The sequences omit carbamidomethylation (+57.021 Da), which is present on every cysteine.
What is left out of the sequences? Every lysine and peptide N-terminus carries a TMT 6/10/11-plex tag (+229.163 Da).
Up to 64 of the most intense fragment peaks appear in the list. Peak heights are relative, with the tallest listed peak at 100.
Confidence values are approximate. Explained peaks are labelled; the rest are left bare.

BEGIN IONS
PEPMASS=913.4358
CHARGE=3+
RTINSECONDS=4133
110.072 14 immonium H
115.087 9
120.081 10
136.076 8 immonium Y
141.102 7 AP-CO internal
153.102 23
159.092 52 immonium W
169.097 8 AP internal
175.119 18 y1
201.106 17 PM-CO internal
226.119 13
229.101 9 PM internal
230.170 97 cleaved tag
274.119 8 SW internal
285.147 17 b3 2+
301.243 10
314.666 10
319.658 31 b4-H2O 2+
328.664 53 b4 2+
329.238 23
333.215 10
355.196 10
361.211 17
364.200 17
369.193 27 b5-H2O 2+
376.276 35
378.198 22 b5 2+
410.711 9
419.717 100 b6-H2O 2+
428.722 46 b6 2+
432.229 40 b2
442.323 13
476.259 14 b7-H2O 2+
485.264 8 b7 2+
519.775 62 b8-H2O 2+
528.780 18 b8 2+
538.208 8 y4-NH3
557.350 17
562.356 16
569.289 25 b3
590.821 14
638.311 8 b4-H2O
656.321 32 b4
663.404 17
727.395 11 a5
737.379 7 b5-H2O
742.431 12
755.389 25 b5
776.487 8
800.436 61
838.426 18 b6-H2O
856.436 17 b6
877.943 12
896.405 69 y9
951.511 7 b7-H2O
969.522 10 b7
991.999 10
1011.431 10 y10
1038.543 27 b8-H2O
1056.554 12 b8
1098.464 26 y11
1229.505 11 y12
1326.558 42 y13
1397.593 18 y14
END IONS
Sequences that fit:
* SDHSVTLSWVAPMSDGGGGLCGYR, probability 0.99
Modifications: only the fixed ones; Chemical formula: C114[13C]4H181N32[15N]O38S2; Calculated monoisotopic mass: 2737.2791 Da; Error: +2.4 ppm; Share of listed intensity explained: 74%; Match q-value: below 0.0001; Protein's organism: Mus musculus; Precursor neutral mass: 2737.286 Da

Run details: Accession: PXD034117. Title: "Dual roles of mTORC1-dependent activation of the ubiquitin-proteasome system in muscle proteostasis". Source species: Mus musculus. The sample: material: skeletal muscle. For digestion, trypsin was used. MS instrument: Q Exactive HF.